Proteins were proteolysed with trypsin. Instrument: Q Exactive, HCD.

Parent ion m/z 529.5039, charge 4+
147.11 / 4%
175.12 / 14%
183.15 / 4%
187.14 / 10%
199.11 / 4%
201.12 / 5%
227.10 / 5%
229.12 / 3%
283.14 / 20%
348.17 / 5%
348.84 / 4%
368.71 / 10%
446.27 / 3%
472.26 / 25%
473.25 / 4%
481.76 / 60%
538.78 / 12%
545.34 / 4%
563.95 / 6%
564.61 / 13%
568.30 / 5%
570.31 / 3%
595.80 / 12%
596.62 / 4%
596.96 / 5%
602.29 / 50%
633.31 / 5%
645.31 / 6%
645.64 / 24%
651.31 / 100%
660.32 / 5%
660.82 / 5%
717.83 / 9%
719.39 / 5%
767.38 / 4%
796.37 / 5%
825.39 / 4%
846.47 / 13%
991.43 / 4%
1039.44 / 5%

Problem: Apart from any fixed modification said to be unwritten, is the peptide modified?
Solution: The answer is no.

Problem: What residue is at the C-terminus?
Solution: Arginine, i.e. R.

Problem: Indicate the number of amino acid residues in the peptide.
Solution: It has 16 residues.

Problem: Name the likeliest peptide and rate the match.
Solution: YFDRVDENNPEYLRER
Assignment confidence: 99%

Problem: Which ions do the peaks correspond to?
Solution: y1 at 175.12; internal PE-28 at 199.11; internal PE at 227.10; a2 at 283.14; y5^2+ at 368.71; y7^2+ at 481.76; y8^2+ at 538.78; y13^3+ at 563.95; y9^2+ at 595.80; y14^3+ at 602.29; y15^3+ at 651.31; y10^2+ at 660.32; y10^2+ 13C at 660.82; y11^2+ at 717.83; y5-17 at 719.39; b6 at 796.37; b8 at 1039.44

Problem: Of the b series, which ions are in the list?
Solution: b6 and b8.

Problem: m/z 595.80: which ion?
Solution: The peak at m/z 595.80 belongs to y9^2+, i.e. the last 9 residues (NNPEYLRER), charge 2+.

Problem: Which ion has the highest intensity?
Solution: The ion y15^3+ gives the peak at m/z 651.31; it corresponds to the last 15 residues (FDRVDENNPEYLRER), charge 3+.